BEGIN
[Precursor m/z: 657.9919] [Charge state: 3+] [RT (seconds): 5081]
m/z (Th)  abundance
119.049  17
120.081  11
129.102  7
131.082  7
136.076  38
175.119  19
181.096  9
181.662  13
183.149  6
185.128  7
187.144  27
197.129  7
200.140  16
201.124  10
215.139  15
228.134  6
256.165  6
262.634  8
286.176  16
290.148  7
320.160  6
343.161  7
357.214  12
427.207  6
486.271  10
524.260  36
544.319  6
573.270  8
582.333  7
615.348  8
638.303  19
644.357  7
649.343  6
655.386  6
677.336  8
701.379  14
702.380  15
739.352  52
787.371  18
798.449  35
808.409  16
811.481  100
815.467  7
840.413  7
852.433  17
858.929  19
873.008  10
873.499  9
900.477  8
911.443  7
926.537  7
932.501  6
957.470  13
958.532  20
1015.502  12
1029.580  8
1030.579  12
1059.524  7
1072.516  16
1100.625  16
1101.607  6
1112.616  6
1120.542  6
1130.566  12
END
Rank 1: M(ox)PTVQVDIGYITNPHDR
ID confidence: near certain
PTMs: oxidation on M1; Elemental formula: C85H134N24O28S; Explained intensity: 33%; Bond coverage: 11 of 16; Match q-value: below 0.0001; From protein: N-acetylmuramoyl-L-alanine amidase CwlM (cwlM, L7N653); Position in protein: 333-349; Measured neutral mass: 1970.954 Da
What each peak is: y6+ = 739.352, imm Y = 136.076, y4+ = 524.260, y1+ = 175.119, y5+ = 638.303, b7+ = 787.371, y7+ = 852.433, y9+ = 1072.516, b9+ = 957.470, y8+ = 1015.502, b2-CH4SO+ = 181.096, y4++ = 262.634, b5+ = 573.270, QVD internal = 343.161, y2+ = 290.148, b10+ = 1120.542, y3+ = 427.207
Probable co-eluting peptide: TLAAFPVAAAQVR/2 at m/z 657.88, with b2+ = 215.139, b3+ = 286.176, b4+ = 357.214, y5+ = 544.319, y8+ = 811.481, y11+ = 1100.625

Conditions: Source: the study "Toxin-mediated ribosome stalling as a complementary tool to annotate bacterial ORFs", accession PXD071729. Origin (species): Mycobacterium tuberculosis H37Rv. Digestion of the proteins employed trypsin. Instrument = Orbitrap Eclipse.